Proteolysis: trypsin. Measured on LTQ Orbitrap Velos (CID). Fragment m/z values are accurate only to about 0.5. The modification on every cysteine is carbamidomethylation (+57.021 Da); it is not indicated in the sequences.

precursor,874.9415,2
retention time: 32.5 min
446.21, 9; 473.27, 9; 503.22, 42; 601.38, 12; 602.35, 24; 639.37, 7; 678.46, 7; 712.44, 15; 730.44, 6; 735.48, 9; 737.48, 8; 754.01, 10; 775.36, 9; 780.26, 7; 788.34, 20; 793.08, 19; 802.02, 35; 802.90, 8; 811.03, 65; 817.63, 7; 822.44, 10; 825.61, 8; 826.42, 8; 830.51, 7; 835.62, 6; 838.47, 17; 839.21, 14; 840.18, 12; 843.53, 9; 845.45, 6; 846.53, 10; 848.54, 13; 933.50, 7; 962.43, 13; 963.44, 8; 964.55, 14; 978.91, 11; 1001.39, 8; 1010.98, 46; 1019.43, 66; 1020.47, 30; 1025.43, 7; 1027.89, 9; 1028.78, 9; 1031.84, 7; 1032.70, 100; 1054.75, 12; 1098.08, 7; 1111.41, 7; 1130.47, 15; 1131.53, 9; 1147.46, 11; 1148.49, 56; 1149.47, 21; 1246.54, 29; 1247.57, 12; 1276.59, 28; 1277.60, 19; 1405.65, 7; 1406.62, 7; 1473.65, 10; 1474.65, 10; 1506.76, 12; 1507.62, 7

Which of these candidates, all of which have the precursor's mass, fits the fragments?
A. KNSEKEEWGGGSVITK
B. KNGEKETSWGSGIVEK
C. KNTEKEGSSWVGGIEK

Answer: C
Count of matched b and y ions: 7 for A, 8 for B and 20 for C.

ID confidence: 99%
Fragment ions: 446.21 (y4), 503.22 (y5), 602.35 (y6), 788.34 (y7), 962.43 (y9), 1019.43 (y10), 1148.49 (y11), 1276.59 (y12), 1405.65 (y13), 1506.76 (y14), 754.01 (y14(2+)), 811.03 (y15(2+)), 473.27 (b4), 601.38 (b5), 730.44 (b6), 1147.46 (b10), 1246.54 (b11), 1473.65 (b14), 737.48 (b14(2+)), 1001.39 (y10-H2O), 712.44 (b6-H2O), 933.50 (a9), 802.02 (b15(2+) or y15-H2O(2+)), 1130.47 (b10-NH3 or y11-H2O), 963.44 (y9 iso1), 1020.47 (y10 iso1), 1149.47 (y11 iso1), 1247.57 (b11 iso1), 1277.60 (y12 iso1), 1406.62 (y13 iso1), 1474.65 (b14 iso1), 1507.62 (y14 iso1)